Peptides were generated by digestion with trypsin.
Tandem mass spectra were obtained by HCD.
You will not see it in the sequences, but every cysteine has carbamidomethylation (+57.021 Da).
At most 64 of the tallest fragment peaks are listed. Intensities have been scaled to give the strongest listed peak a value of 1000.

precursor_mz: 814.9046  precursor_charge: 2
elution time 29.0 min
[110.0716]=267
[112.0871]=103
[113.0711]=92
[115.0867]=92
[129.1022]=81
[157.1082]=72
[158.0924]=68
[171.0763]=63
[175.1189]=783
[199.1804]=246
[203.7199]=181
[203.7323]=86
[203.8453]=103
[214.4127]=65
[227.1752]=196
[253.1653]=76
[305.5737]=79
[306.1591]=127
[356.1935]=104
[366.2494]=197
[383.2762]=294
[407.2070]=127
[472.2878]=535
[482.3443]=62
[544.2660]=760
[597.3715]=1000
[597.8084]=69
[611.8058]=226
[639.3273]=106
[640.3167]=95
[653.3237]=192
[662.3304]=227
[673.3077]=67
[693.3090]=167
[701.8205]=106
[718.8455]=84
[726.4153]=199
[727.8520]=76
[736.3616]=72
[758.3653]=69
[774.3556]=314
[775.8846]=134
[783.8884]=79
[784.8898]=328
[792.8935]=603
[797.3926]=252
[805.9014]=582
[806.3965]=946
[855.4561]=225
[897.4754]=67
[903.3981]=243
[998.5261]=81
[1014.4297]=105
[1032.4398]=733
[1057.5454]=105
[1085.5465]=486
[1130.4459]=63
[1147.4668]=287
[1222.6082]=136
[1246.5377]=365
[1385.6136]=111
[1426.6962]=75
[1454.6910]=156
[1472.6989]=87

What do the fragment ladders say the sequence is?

Precursor: m/z 814.9046; charge: 2+; neutral mass: 1627.795 Da.

Take water plus a proton (19.018) as the start and read the y series from the C-terminus:
y1 175.1189: +156.1011 = R
y2 306.1591: +131.0402 = M
y3 407.2070: +101.0479 = T
y4 544.2660: +137.0590 = H
y5 673.3077: +129.0417 = E
y6 774.3556: +101.0479 = T
y7 903.3981: +129.0425 = E
y8 1032.4398: +129.0417 = E
y9 1147.4668: +115.0270 = D
y10 1246.5377: +99.0709 = V
Subtract the last y ion from the whole peptide (MH+): 382.26 = a gap, left open

We read the b series from the N-terminus, starting from a proton (1.007):
b2 227.1752: +226.1679 = possibly L/I + L/I
b3 383.2762: +156.1010 = R
b4 482.3443: +99.0681 = V
b5 597.3715: +115.0272 = D
b6 726.4153: +129.0438 = E
b7 855.4561: +129.0408 = E
b9 1085.5465: +230.0904 = a gap that could be E + T, or M + V
b10 1222.6082: +137.0617 = H
b12 1454.6910: +232.0828 = a gap that could be M + T
From the last b ion to the whole peptide (MH+, less water): 156.10 = R

Together the steps give [226.1679 Da]RVDEETEHTMR, with each open stretch written as its mass.

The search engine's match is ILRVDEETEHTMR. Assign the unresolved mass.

- IL: calculated 226.168, observed 226.1679
Whole peptide: calculated 1627.799 Da, measured 1627.795.

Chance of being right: 99%
Peak assignments:
m/z 110.0716: imm H
m/z 112.0871: imm R-NH3
m/z 157.1082: y1-H2O
m/z 158.0924: y1-NH3
m/z 175.1189: y1
m/z 199.1804: a2
m/z 227.1752: b2
m/z 306.1591: y2
m/z 366.2494: b3-NH3
m/z 383.2762: b3
m/z 407.2070: y3
m/z 482.3443: b4
m/z 544.2660: y4
m/z 597.3715: b5
m/z 611.8058: b10++
m/z 653.3237: b11-H2O++
m/z 662.3304: b11++
m/z 673.3077: y5
m/z 693.3090: y11-NH3++
m/z 701.8205: y11++
m/z 718.8455: b12-H2O++
m/z 726.4153: b6
m/z 727.8520: b12++
m/z 758.3653: y12++
m/z 774.3556: y6
m/z 805.9014: precursor-H2O++
m/z 806.3965: precursor-NH3++
m/z 855.4561: b7
m/z 903.3981: y7
m/z 1014.4297: y8-H2O
m/z 1032.4398: y8
m/z 1057.5454: a9
m/z 1085.5465: b9
m/z 1130.4459: y9-NH3
m/z 1147.4668: y9
m/z 1222.6082: b10
m/z 1246.5377: y10
m/z 1385.6136: y11-NH3
m/z 1426.6962: a12
m/z 1454.6910: b12